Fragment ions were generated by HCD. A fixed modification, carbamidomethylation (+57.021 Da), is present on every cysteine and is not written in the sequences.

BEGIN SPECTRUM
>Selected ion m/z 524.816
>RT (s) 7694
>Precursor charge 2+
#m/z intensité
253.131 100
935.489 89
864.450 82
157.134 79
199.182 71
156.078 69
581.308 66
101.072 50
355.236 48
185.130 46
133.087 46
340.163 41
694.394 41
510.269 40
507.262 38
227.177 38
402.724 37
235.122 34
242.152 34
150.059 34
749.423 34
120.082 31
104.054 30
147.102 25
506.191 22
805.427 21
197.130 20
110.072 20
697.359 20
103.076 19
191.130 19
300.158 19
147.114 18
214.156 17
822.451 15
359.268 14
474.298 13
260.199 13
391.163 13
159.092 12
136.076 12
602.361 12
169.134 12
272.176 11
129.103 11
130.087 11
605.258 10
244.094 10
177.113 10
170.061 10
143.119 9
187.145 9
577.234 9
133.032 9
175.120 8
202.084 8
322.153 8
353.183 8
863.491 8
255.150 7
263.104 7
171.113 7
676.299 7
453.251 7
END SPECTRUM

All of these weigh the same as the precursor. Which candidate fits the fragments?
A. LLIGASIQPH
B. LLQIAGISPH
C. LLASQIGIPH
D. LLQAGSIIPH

Answer B: LLQIAGISPH.

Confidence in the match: near certain
Annotated peaks: 253.131 y2, 199.182 a2, 156.078 y1, 581.308 y6, 101.072 Q immonium, 355.236 b3, 340.163 y3, 694.394 y7, 510.269 y5, 227.177 b2, 402.724 y8-H2O++, 235.122 y2-H2O, 242.152 internal IAG, 805.427 y8-NH3, 110.072 H immonium, 822.451 y8, 322.153 y3-H2O, 453.251 y4